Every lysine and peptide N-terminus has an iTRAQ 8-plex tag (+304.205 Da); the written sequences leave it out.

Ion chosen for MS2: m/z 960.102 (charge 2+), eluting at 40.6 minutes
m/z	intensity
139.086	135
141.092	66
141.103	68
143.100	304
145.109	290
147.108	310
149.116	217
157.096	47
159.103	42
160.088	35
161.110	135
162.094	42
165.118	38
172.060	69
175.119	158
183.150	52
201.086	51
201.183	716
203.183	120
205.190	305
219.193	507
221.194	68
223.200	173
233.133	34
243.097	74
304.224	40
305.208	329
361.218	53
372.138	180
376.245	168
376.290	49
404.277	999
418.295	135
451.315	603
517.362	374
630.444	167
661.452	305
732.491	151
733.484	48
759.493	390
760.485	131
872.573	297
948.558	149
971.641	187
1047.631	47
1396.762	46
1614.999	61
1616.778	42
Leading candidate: VILELVSEAPIK 99%
Mods: only the fixed ones
Elemental formula: C75[13C]14H155N19[15N]2O24
Monoisotopic mass: 1918.1964 Da
Bonds covered: 9 of 11
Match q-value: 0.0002
Protein: Heterogeneous nuclear ribonucleoprotein K (A0A3Q1ENS1)
Location: 185-196
Precursor neutral mass: 1918.189 Da
What each peak is:
201.086  int. EA
305.208  whole tag
376.290  a_1
404.277  b_1
451.315  y_1
517.362  b_2
630.444  b_3
661.452  y_3
732.491  y_4
759.493  b_4
872.573  b_5
948.558  y_6
971.641  b_6
1047.631  y_7

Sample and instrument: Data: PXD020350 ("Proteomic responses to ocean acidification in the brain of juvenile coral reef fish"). In terms of species, the sample is from Acanthochromis polyacanthus. For digestion, trypsin was used. Data were collected on Q Exactive HF.